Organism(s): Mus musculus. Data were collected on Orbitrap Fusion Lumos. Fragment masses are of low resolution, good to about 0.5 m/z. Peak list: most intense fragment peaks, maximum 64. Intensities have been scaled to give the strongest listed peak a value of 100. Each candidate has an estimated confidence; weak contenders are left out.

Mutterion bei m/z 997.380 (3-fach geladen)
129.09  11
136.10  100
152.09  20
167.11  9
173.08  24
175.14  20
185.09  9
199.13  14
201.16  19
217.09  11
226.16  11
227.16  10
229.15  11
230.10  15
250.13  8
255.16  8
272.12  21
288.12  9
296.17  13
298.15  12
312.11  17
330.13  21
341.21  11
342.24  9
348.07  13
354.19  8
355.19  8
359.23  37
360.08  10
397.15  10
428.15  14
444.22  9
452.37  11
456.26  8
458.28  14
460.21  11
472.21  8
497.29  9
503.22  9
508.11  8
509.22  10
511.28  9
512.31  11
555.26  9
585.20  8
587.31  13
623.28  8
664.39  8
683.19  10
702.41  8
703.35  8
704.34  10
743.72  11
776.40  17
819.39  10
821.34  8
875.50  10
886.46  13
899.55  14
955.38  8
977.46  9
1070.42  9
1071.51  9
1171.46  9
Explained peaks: no ion series assigned
Ranking: unassigned